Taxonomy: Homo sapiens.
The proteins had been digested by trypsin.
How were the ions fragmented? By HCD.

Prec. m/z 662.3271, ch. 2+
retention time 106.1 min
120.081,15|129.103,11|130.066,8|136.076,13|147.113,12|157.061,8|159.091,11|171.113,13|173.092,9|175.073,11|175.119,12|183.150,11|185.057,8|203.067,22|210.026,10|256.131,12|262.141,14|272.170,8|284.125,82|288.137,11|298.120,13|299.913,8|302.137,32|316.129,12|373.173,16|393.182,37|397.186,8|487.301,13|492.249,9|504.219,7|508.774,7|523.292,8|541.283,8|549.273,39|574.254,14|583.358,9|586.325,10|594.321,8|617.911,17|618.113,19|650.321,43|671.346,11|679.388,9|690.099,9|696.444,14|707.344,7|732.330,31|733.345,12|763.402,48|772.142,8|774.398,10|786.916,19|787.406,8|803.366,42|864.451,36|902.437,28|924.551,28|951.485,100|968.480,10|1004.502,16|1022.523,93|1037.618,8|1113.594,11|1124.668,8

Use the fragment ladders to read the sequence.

With a charge of 2+, the precursor at m/z 662.3271 amounts to 1322.640 Da as a neutral molecule.

y series | from C-terminus | start H2O + H+ (19.018):
y1 147.113: +128.095 = K
y2 262.141: +115.028 = D
y3 393.182: +131.041 = M
y4 492.249: +99.067 = V
y5 549.273: +57.024 = G
y6 650.321: +101.048 = T
y7 763.402: +113.081 = L/I
y8 864.451: +101.049 = T
y9 951.485: +87.034 = S
y10 1022.523: +71.038 = A
Gap between the last y ion and the whole peptide (MH+): 301.12 = a gap consistent with D + W

b-ion ladder, read starting at the N-terminus, from a single proton (1.007):
b2 203.067: +202.060 = a gap consistent with A + M, or D + S
b3 302.137: +99.070 = V
b4 373.173: +71.036 = A

So far the sequence reads [202.060 Da]VASTLTGVMDK, with masses in place of the unread parts. Any L could be I.

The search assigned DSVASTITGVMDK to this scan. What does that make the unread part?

DS accounts for the 202.060 gap (calc. 202.059).
The peptide's calculated mass is 1322.639 Da.

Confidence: secure, 99%
Assignments: y1-H2O = 129.10 | y1 = 147.11 | int VA = 171.11 | a2 = 175.07 | b2-H2O = 185.06 | b2 = 203.07 | y2 = 262.14 | b3-H2O = 284.13 | int GVM = 288.14 | b3 = 302.14 | b4 = 373.17 | y3 = 393.18 | y4 = 492.25 | y5 = 549.27 | y6 = 650.32 | y7 = 763.40 | y8 = 864.45 | y9 = 951.49 | y10-H2O = 1004.50 | y10 = 1022.52